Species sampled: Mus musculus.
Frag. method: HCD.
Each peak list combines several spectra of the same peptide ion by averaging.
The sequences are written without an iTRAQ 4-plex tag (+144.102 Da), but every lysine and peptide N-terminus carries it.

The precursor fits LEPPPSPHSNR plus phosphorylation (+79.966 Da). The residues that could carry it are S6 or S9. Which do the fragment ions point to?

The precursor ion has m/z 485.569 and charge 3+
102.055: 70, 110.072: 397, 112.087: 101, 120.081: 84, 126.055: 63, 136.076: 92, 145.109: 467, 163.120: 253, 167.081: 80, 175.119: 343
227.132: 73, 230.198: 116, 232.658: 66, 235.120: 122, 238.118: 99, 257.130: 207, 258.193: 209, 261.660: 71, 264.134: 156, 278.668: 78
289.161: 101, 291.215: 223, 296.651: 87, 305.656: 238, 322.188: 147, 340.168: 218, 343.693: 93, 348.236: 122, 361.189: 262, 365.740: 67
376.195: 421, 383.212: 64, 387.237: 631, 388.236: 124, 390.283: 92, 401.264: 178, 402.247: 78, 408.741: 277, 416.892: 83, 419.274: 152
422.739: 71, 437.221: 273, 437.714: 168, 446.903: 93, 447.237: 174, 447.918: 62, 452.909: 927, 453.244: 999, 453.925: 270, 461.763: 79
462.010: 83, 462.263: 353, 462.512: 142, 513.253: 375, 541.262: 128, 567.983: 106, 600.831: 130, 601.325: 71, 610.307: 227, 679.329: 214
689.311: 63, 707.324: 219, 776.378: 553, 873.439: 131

S6 is the site: LEPPPS(ph)PHSNR. y5^2+ at 305.656, y3 at 376.195 and y4 at 513.253 can be explained by S6 but not by S9.

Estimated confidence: 0.99
Annotated peaks: 175.119 = y1 | 289.161 = y2 | 376.195 = y3 | 513.253 = y4 | 257.130 = y4^2+ | 610.307 = y5 | 305.656 = y5^2+ | 258.193 = b1 | 387.237 = b2 | 296.651 = y5-H2O^2+ | 679.329 = y6-H3PO4 | 340.168 = y6-H3PO4^2+ | 776.378 = y7-H3PO4 | 873.439 = y8-H3PO4 | 437.221 = y8-H3PO4^2+ | 230.198 = a1 | 452.909 = precursor-H3PO4^3+ | 235.120 = internal PH | 102.055 = E immonium | 110.072 = H immonium | 112.087 = R-NH3 immonium | 145.109 = whole tag | 388.236 = b2 isotope | 453.244 = precursor-H3PO4^3+ isotope